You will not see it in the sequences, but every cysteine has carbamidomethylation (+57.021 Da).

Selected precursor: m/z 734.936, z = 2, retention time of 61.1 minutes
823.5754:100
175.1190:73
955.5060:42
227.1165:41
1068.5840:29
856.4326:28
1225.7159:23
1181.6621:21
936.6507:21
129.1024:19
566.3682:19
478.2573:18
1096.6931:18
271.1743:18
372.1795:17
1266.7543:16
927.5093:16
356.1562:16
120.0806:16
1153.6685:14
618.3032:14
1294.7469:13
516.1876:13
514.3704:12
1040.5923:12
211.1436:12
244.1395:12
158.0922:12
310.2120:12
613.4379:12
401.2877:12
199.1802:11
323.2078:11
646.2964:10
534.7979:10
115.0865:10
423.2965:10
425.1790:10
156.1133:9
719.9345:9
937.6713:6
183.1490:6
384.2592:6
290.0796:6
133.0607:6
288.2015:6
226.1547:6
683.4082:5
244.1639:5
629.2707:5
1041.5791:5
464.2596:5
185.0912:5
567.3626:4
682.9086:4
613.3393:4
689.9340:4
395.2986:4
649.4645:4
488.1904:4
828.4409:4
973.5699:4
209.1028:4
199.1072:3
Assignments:
- y1, 175.1190
- y2, 288.2015
- y3, 401.2877
- y4, 514.3704
- y5, 613.4379
- y7, 823.5754
- y8, 936.6507
- y9, 1096.6931
- y10, 1225.7159
- b2, 244.1395
- b5, 646.2964
- b6++, 372.1795
- b7, 856.4326
- b8, 955.5060
- b8++, 478.2573
- b9, 1068.5840
- b9++, 534.7979
- b10, 1181.6621
- b11, 1294.7469
- y1-NH3, 158.0922
- y2-NH3, 271.1743
- y3-NH3, 384.2592
- y11-NH3++, 682.9086
- b2-NH3, 227.1165
- b3-NH3, 356.1562
- b4-NH3, 516.1876
- b5-NH3, 629.2707
- a5, 618.3032
- a7, 828.4409
- a8, 927.5093
- a9, 1040.5923
- a10, 1153.6685
- a11, 1266.7543
- internal LP-CO, 183.1490
- internal LP, 211.1436
- internal EC, 290.0796
- internal PLV, 310.2120
- internal LPLV, 423.2965
- internal PLVLII, 649.4645
- y11-NH3++ M+1, 683.4082
Top hit: SRECLPLVLIIR (confident)
PTMs: only the fixed ones; Formula: C65H117N19O17S; Intensity explained: 80%; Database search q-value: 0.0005; Observed mass: 1467.857 Da; Order not fixed by the main ion series: S1-R2

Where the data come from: Sample species: Arabidopsis thaliana. Recorded for this sample: material: seedlings, 3 days old; strain: Col-0; genotype: pACTIN2::FLAG-eL18y transgenic; extract: anti-FLAG immunoprecipitate; method: in-gel digest, nanoLC-MS/MS Q Exactive. Proteins were proteolysed with trypsin. Peptide fragmentation: HCD.